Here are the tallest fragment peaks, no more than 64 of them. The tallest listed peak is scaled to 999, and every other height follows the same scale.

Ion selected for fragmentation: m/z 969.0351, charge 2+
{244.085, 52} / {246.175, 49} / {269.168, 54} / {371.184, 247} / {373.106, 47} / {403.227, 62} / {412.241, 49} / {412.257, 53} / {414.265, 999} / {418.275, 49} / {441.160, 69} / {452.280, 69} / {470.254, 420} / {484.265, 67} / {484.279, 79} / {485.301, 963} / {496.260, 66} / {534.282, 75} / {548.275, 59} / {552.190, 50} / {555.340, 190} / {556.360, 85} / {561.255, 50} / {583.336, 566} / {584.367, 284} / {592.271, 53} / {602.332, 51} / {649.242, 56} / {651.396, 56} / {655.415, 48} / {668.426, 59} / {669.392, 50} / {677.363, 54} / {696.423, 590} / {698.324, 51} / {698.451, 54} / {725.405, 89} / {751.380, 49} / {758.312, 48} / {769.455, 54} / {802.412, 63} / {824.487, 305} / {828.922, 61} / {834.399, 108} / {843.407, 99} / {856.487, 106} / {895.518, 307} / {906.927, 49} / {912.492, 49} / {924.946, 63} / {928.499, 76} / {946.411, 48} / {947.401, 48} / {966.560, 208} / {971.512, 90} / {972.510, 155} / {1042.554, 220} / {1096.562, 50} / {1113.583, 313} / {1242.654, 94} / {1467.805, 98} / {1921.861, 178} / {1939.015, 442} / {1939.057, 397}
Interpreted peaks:
- y4, 414.265
- y5 +A, 485.301
- y6 +V, 584.367
- y7 +A, 655.415
- y8 +N, 769.455
- y9 +S, 856.487
- y10 +D, 971.512
- y11 +A, 1042.554
- y12 +A, 1113.583
- y15 +LIQ, 1467.805
- b4, 371.184
- b5 +V, 470.254
- b6 +L, 583.336
- b7 +I, 696.423
- b8 +Q, 824.487
- b9 +A, 895.518
- b10 +A, 966.560
- y12-NH3, 1096.562
- y15-H2O²⁺, 725.405
- a7, 668.426
First choice: GVDVVLIQAADSNAVAPAVK
Confidence: near certain, 99%
Chemical formula: C85H145N23O28
Calculated mass: 1936.0629 Da
Precursor error: -3.8 ppm
Stretches of unproven order: G1-V4, P17-K20

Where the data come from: Cleavage enzyme: trypsin.